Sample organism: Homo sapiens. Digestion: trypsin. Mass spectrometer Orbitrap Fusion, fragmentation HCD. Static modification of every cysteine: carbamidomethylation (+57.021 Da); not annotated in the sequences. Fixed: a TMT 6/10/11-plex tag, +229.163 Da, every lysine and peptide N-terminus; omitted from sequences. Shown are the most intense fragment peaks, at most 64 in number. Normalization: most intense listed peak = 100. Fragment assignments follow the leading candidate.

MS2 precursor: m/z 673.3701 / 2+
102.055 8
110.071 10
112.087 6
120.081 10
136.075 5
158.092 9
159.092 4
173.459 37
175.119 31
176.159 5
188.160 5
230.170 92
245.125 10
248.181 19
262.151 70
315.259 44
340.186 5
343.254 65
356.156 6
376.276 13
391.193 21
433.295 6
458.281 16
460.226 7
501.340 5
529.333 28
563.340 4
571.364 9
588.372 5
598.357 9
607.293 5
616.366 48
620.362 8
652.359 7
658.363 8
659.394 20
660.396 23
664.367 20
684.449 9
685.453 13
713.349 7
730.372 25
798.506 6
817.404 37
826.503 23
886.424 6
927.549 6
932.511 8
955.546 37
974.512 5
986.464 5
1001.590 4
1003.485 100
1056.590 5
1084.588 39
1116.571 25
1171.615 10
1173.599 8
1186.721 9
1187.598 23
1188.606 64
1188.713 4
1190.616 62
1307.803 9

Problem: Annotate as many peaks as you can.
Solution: 175.119 -> y(1) +R; 262.151 -> y(2) +S; 391.193 -> y(3) +E; 730.372 -> y(6) +PLE; 817.404 -> y(7) +S; 1003.485 -> y(8) +W; 343.254 -> b(1) +I; 529.333 -> b(2) +W; 616.366 -> b(3) +S; 826.503 -> b(5) +PL; 955.546 -> b(6) +E; 1084.588 -> b(7) +E; 1171.615 -> b(8) +S; 158.092 -> y(1)-17; 245.125 -> y(2)-17; 713.349 -> y(6)-17; 986.464 -> y(8)-17; 598.357 -> b(3)-18; 315.259 -> a(1); 501.340 -> a(2); 588.372 -> a(3); 798.506 -> a(5); 927.549 -> a(6); 1056.590 -> a(7); 664.367 -> parent-18(2+); 340.186 -> PLE internal; 102.055 -> imm E; 112.087 -> imm R-17; 159.092 -> imm W; 230.170 -> intact tag

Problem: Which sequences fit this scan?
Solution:
1. IWSPLEESR (0.99)

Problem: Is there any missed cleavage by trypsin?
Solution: Zero missed sites.

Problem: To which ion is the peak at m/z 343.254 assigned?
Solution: What appears at m/z 343.254 is b(1), namely the first residue (I), charge 1+.